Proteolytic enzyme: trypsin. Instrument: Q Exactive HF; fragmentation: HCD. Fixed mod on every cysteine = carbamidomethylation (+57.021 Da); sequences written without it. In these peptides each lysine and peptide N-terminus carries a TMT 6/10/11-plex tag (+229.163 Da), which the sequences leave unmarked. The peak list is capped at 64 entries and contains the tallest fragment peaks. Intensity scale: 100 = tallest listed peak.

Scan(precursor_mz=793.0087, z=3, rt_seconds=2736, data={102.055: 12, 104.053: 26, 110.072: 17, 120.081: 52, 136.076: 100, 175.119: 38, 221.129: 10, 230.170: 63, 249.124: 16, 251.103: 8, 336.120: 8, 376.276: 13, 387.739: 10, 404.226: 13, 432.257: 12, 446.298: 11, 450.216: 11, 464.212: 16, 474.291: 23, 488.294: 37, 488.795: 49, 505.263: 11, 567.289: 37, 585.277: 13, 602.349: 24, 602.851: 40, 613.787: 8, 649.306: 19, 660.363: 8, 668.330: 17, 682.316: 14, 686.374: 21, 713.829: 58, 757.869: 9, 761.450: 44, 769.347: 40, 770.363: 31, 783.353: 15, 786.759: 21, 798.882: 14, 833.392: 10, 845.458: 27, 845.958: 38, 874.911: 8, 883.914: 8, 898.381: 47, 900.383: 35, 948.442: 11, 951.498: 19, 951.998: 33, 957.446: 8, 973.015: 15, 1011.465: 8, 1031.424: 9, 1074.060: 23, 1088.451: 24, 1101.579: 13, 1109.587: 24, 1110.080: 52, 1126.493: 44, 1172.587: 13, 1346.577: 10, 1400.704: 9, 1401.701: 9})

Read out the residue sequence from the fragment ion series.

From precursor m/z 793.0087 and charge 3+, the neutral mass comes to 2376.004 Da.

y series read C-terminus first; origin at water plus a proton (19.018):
y1 175.119: +156.101 = R
y 404.226: +229.107 = tentatively Q + T, order unknown
y 567.289: +163.063 = Y
y 682.316: +115.027 = D
y 769.347: +87.031 = S
y 900.383: +131.036 = M
y 1031.424: +131.041 = M
y 1088.451: +57.027 = G
Whole peptide (MH+) minus the last y ion: 1288.56 = a gap, not read here

b series read N-terminus first; origin at a proton (1.007):
b 505.263: +504.256 = tentatively M(+15.99) + Q, after taking off the terminal +229.16, order unknown
b 668.330: +163.067 = Y
b 783.353: +115.023 = D
b 898.381: +115.028 = D
b 1011.465: +113.084 = L/I
b 1126.493: +115.028 = D
b 1346.577: +220.084 = tentatively G + Y, order unknown

Joining the ladders at b 1126.493 and y 1088.451: 163.07 = Y

These steps get as far as [504.256]YDDLDYGMMSDY[229.107]R, leaving the gaps open. Mass does not tell L from I, so L stands for either.

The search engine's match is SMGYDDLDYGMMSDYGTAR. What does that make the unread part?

The gap of 504.256 is [TMT6plex]-SMG, calculated 504.257.
The gap of 229.107 is GTA, calculated 229.106.
Peptide mass: 2375.991 Da (calculated).

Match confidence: very strong
Assigned peaks: 104.053 [imm. M] | 136.076 [imm. Y] | 175.119 [y1] | 230.170 [cleaved tag] | 336.120 [internal GYD] | 404.226 [y4] | 505.263 [b3] | 567.289 [y5] | 668.330 [b4] | 682.316 [y6] | 769.347 [y7] | 783.353 [b5] | 898.381 [b6] | 900.383 [y8] | 1011.465 [b7] | 1031.424 [y9] | 1088.451 [y10] | 1126.493 [b8] | 1346.577 [b10]